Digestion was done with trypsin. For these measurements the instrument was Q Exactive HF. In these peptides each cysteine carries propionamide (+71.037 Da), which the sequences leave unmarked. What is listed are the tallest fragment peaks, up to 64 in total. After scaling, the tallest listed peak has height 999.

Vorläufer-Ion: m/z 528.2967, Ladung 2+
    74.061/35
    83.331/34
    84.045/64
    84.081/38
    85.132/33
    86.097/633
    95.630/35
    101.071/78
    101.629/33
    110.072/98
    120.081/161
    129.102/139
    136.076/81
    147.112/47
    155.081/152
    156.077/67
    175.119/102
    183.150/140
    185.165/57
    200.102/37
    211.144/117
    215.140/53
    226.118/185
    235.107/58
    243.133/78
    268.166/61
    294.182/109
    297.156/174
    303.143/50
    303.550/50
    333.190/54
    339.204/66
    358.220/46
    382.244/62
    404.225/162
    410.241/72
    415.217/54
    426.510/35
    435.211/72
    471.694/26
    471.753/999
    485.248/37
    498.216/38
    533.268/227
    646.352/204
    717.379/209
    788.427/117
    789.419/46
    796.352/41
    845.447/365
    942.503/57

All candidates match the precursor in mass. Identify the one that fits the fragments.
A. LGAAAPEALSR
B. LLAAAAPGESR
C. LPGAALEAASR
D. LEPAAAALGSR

C, peptide LPGAALEAASR. Tally of matched b and y ions: 3 for A, 4 for B, 13 for C and 4 for D.

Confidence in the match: high, 99%
Identified fragments:
471.753  y10++
86.097  immonium L/I
845.447  y9
533.268  y5
646.352  y6
226.118  internal PGA
297.156  internal PGAA
404.225  y4
155.081  internal PG
183.150  a2
788.427  y8
211.144  b2
175.119  y1
243.133  internal LE
410.241  b5
339.204  b4
84.045  immonium E-H2O
382.244  a5
268.166  b3
942.503  y10
333.190  y3
215.140  internal LE-CO
200.102  internal GAA